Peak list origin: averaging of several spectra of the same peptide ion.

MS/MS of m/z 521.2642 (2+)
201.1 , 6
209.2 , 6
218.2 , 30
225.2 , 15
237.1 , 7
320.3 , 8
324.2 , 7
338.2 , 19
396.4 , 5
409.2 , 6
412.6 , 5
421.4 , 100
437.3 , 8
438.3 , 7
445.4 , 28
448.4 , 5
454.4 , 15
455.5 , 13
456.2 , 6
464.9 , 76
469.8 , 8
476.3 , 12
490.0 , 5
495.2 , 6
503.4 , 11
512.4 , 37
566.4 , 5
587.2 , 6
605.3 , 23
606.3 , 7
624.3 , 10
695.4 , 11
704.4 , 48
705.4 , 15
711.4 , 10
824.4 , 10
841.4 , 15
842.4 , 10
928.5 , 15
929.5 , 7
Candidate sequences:
1. ISHVEEEAK (prob. 99%)
Modifications: none
Chemical formula: C44H72N12O17
Theoretical neutral mass: 1040.5138 Da
Intensity explained: 73%
Bonds covered: 7 of 8
From protein: Universal stress protein F (uspF, P37903)
Protein positions: 21-29
Protein's organism: Escherichia coli
Annotation:
201.1 , 6 none
209.2 , 6 none
218.2 , 30 y2
225.2 , 15 none
237.1 , 7 none
320.3 , 8 b3-H2O
324.2 , 7 none
338.2 , 19 b3
396.4 , 5 none
409.2 , 6 a4
412.6 , 5 none
421.4 , 100 y7²⁺
437.3 , 8 b4
438.3 , 7 none
445.4 , 28 none
448.4 , 5 none
454.4 , 15 none
455.5 , 13 none
456.2 , 6 none
464.9 , 76 y8²⁺
469.8 , 8 none
476.3 , 12 y4
490.0 , 5 none
495.2 , 6 none
503.4 , 11 none
512.4 , 37 p-H2O²⁺
566.4 , 5 b5
587.2 , 6 y5-H2O
605.3 , 23 y5
606.3 , 7 y5+i
624.3 , 10 none
695.4 , 11 b6
704.4 , 48 y6
705.4 , 15 y6+i
711.4 , 10 none
824.4 , 10 b7
841.4 , 15 y7
842.4 , 10 y7+i
928.5 , 15 y8
929.5 , 7 y8+i

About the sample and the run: Species: Escherichia coli. Spectra were acquired by HCD fragmentation. Fragment m/z values are accurate only to about 0.5.